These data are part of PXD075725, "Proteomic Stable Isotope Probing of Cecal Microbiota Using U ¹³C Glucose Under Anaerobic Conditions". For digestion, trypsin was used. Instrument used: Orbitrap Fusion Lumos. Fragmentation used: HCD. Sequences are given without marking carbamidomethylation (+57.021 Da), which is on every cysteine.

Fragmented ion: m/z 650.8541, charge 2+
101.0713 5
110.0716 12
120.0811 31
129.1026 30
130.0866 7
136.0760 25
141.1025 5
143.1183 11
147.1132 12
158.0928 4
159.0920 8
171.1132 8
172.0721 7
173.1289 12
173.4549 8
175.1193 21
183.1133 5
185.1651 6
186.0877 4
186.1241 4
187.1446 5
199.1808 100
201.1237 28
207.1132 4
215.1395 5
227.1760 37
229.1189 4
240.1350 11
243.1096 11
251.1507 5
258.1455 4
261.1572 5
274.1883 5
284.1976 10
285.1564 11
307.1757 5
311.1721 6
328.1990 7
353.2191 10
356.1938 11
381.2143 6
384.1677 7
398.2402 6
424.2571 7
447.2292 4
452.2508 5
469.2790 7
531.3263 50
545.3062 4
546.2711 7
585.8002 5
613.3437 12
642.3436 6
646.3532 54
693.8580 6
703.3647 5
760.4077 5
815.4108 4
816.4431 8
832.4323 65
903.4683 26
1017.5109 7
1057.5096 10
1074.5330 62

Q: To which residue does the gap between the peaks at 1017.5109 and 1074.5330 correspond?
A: That is a gap of 57.0221, so it matches glycine (G) (residue mass 57.0215).

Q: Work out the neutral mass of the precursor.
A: It is 1299.694 Da, since (m/z − 1.00728) × 2 gives that value.

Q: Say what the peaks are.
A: 143.1183 (int. LG-CO), 158.0928 (y1-NH3), 159.0920 (imm W), 171.1132 (int. LG), 172.0721 (int. GN), 173.1289 (int. TV-CO), 175.1193 (y1), 183.1133 (int. TV-H2O), 186.0877 (int. NA), 199.1808 (a2), 201.1237 (int. TV), 227.1760 (b2), 240.1350 (int. GTV-H2O), 243.1096 (int. GNA), 258.1455 (int. GTV), 274.1883 (y2), 284.1976 (b3), 285.1564 (int. LGN), 356.1938 (int. LGNA), 381.2143 (b4-NH3), 398.2402 (b4), 452.2508 (b5-NH3), 469.2790 (b5), 531.3263 (y5), 585.8002 (y11-NH3(2+)), 642.3436 (p-NH3(2+)), 646.3532 (y6), 815.4108 (y7-NH3), 832.4323 (y7), 903.4683 (y8), 1017.5109 (y9), 1057.5096 (y10-NH3), 1074.5330 (y10)

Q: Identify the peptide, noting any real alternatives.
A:
  LLGNAWDGTVVR [99%]